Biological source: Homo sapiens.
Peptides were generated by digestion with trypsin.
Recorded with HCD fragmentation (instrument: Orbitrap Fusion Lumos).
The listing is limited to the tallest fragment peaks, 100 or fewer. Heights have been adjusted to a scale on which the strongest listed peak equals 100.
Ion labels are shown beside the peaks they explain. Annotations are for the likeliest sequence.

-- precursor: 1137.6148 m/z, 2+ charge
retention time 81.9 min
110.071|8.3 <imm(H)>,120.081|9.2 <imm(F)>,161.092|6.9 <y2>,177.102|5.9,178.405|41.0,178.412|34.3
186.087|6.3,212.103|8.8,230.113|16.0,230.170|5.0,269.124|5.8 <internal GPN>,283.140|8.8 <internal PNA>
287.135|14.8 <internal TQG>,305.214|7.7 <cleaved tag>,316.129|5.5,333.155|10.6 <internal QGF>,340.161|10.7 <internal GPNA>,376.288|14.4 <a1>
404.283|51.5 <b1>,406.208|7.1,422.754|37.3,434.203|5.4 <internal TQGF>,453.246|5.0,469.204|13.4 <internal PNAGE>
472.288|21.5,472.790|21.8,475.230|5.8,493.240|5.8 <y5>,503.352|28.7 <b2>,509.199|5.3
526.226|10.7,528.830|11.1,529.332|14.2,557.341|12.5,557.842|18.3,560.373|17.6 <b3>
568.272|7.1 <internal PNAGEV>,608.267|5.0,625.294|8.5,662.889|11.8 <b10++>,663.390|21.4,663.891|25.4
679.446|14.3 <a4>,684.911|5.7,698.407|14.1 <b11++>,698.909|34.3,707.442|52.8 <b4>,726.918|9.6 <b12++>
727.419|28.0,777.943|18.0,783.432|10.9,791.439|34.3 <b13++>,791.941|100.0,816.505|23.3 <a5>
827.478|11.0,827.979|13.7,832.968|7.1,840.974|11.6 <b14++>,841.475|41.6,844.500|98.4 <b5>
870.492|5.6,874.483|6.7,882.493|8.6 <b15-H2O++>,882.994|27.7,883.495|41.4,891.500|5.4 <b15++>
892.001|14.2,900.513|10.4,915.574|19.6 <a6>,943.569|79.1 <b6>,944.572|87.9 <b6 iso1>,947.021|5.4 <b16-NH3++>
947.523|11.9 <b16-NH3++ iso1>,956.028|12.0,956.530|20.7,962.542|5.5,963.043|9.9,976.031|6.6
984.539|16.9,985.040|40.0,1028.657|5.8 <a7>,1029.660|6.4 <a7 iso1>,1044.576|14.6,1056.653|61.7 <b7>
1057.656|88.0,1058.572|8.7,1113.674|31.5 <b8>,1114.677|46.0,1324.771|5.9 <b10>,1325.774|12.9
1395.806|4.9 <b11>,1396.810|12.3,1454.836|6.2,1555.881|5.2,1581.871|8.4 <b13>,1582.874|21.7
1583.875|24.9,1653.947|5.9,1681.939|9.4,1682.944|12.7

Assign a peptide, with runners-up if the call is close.
[+304.2071]-VVGFHVLGPNAGEVTQGFAA (0.99)

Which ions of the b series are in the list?
b1, b2, b3, b4, b5, b6, b7, b8, b10, b11, b12, b13, b14 and b15.

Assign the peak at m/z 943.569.
That's b6 at m/z 943.569, in other words the first 6 residues (VVGFHV), charge 1+.

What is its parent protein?
Thioredoxin reductase 1, cytoplasmic (TXNRD1, Q16881), residues 585 to 604.